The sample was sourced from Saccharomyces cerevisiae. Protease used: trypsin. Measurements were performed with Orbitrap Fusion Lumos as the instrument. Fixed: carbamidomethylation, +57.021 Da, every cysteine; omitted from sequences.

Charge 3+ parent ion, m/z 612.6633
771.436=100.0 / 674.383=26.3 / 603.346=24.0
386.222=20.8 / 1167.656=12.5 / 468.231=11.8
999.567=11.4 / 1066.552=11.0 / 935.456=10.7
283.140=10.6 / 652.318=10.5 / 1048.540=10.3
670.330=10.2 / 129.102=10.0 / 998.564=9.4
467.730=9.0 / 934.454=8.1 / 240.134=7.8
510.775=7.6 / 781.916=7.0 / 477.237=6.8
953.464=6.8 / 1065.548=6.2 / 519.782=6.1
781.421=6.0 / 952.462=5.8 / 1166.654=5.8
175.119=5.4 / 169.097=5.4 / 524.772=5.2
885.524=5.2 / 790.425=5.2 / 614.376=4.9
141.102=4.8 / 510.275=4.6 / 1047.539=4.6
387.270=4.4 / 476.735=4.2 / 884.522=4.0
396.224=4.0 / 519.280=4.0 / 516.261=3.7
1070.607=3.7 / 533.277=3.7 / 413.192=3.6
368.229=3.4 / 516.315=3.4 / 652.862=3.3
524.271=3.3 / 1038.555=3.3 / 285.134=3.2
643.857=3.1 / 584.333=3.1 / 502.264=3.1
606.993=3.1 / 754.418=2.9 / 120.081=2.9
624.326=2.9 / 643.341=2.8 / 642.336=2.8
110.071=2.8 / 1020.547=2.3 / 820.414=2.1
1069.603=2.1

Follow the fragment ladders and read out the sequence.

Precursor: m/z 612.6633; charge: 3+; neutral mass: 1834.968 Da.

y series | from C-terminus | start H2O + H+ (19.018):
y1 175.119: +156.101 = R
y3 387.270: +212.151 = a gap consistent with L/I + V
y4 516.315: +129.045 = E
y5 603.346: +87.031 = S
y6 674.383: +71.037 = A
y7 771.436: +97.053 = P
y8 884.522: +113.086 = L/I
y9 998.564: +114.042 = N
y10 1069.603: +71.039 = A
y11 1166.654: +97.051 = P
Intact peptide (MH+) less the final y ion: 669.32 = an unresolved gap

b ladder, starting at 1.007 for a proton, read from the N-terminus:
b? 533.277: +532.270 = an unresolved gap
b? 670.330: +137.053 = H
b? 952.462: +282.132 = an unresolved gap
b? 1065.548: +113.086 = L/I

Putting the steps together: <532.270>HPANLPASE<212.151>R. This is not a full sequence. L stands for leucine or isoleucine, which have the same mass.

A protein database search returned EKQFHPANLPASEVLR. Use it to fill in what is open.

EKQF accounts for the 532.270 gap (calc. 532.265).
VL accounts for the 212.151 gap (calc. 212.152).
Peptide mass: 1834.969 Da (calculated).

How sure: high, 99%
Fragment ions: 110.071 H immonium, 120.081 F immonium, 141.102 int PA-CO, 169.097 int PA, 175.119 y1, 240.134 b2-H2O, 283.140 int PAN, 285.134 int FH, 386.222 y7 2+, 387.270 y3, 396.224 int PANL, 413.192 int QFH, 467.730 b8-H2O 2+, 476.735 b8 2+, 516.315 y4, 524.271 b9-H2O 2+, 533.277 b4, 603.346 y5, 606.993 precursor-NH3 3+, 642.336 a5, 652.318 b5-H2O, 670.330 b5, 674.383 y6, 771.436 y7, 820.414 b7-H2O, 884.522 y8, 934.454 b8-H2O, 952.462 b8, 953.464 b8 isotope, 998.564 y9, 999.567 y9 isotope, 1047.539 b9-H2O, 1065.548 b9, 1069.603 y10, 1166.654 y11